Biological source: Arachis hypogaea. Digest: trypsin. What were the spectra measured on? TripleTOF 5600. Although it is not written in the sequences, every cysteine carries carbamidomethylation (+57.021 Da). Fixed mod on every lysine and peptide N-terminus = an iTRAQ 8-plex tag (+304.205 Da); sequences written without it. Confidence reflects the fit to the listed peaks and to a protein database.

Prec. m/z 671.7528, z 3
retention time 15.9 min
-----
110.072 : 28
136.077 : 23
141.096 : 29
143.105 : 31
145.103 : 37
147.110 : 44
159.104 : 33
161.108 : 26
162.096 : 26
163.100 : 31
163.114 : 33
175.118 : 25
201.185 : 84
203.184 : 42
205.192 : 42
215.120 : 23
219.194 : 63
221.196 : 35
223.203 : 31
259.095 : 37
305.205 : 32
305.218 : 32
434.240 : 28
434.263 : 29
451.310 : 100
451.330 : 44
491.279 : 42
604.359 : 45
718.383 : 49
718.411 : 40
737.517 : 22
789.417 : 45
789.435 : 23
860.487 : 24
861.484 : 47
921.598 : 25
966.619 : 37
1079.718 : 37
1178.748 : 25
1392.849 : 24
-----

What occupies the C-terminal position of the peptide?
Lysine [K].

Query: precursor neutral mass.
Neutral mass: 2012.237 Da; formula: (m/z − 1.00728) × 3.

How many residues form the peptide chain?
Residue count: 10.

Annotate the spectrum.
y1 +K = 451.310; b1 +K = 737.517; b3 +TQ = 966.619; b4 +L = 1079.718; b5 +V = 1178.748; b7 +VD = 1392.849

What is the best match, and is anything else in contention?
KTQLVVDAVK, probability 98%

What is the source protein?
Uncharacterized protein (Ahy_A05g021779, A0A445CYG4), residues 339 to 348 (shared; other genes: 1).

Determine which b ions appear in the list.
b1, b3, b4, b5 and b7.